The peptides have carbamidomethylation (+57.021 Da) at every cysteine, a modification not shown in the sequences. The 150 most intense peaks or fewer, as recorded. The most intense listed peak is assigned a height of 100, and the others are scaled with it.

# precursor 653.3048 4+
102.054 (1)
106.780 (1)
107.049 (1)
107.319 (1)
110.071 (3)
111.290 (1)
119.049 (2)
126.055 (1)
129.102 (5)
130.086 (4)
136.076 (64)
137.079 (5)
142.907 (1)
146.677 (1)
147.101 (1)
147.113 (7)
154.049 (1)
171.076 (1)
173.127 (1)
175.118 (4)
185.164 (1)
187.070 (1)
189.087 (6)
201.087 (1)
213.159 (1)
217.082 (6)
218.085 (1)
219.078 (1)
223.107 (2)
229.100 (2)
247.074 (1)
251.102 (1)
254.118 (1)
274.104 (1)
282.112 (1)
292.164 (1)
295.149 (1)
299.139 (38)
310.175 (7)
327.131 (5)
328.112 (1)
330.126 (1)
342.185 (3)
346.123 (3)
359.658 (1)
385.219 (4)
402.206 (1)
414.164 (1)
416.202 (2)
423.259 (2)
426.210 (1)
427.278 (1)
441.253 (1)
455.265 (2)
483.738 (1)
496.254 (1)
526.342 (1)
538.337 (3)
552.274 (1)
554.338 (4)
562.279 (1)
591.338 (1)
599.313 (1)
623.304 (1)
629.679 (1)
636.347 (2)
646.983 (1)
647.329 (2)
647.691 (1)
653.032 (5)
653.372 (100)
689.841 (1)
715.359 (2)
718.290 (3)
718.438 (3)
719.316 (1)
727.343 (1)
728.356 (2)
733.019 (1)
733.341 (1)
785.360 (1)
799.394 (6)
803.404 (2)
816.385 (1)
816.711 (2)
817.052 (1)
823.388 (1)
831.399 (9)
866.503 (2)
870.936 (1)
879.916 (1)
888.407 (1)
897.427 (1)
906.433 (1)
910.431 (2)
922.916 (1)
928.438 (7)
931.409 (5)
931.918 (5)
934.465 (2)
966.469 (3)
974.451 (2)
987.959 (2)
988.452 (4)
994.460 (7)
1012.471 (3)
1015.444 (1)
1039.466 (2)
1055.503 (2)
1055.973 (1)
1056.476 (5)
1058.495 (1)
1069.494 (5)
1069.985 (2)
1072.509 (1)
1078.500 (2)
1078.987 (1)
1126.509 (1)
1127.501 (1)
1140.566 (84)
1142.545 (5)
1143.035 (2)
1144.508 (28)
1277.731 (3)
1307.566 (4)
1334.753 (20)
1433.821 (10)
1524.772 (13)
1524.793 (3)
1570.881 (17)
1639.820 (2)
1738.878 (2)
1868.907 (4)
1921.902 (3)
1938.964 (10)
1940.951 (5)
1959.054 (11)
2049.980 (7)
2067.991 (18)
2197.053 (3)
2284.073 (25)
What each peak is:
m/z 147.113: y1
m/z 310.175: y2
m/z 423.259: y3
m/z 715.359: y5
m/z 1140.566: y9
m/z 1524.772: y12
m/z 1639.820: y13
m/z 1738.878: y14
m/z 934.465: y15++
m/z 623.304: y15+++
m/z 1938.964: y16
m/z 646.983: y16+++
m/z 2067.991: y17
m/z 2197.053: y18
m/z 733.019: y18+++
m/z 2284.073: y19
m/z 1142.545: y19++
m/z 816.385: y20+++
m/z 327.131: b2
m/z 414.164: b3
m/z 129.102: y1-H2O
m/z 130.086: y1-NH3
m/z 292.164: y2-H2O
m/z 562.279: y9-NH3++
m/z 1921.902: y16-NH3
m/z 2049.980: y17-H2O
m/z 299.139: a2
m/z 189.087: internal SE-CO
m/z 201.087: internal EA
m/z 217.082: internal SE
m/z 223.107: internal YS-CO
m/z 251.102: internal YS
m/z 328.112: internal SEE-H2O
m/z 346.123: internal SEE
m/z 385.219: internal DLR
m/z 426.210: internal RDPG
m/z 102.054: imm. E
m/z 136.076: imm. Y
m/z 137.079: imm. Y 13C
m/z 218.085: internal SE 13C
Putative IDs: {"YYSEEAEVDLRDPGRDYELYK": 0.99}
Error: -0.8 ppm
Explained intensity: 48%
Precursor neutral mass: 2609.190 Da

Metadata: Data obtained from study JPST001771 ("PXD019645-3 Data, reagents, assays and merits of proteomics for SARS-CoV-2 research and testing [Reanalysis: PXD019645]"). Sample conditions: material: cells. Protein cleavage by trypsin. Acquired on Orbitrap Fusion Lumos.